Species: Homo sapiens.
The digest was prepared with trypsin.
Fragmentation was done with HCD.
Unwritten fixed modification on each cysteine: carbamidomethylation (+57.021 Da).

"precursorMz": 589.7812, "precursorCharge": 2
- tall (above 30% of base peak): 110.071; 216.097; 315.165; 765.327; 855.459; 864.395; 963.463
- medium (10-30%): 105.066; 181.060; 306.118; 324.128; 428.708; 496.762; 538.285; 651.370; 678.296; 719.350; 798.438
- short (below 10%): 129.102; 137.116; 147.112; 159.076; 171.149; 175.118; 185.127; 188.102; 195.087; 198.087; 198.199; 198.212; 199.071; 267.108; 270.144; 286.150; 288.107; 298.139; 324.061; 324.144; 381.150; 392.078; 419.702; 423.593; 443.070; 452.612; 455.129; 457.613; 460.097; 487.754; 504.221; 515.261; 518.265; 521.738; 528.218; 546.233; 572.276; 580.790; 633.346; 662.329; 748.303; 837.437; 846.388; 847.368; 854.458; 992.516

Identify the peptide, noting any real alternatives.
SQVVSCSQQR
Posterior probability: 0.99

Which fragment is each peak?
y1 175.118
a2 188.102
b2-H2O 198.087
b2-NH3 199.071
b2 216.097
y2-NH3 286.150
b3-NH3 298.139
b3 315.165
y4 518.265
y5 678.296
y6-NH3 748.303
y6 765.327
y7-H2O 846.388
y7-NH3 847.368
y7 864.395
y8 963.463

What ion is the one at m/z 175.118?
mz=175.118; ion=y1; description=the last residue (R), charge 1+

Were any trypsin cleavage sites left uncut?
Count: 0.

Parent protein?
Zinc finger protein 239 (ZNF239, Q16600), residues 162 to 171.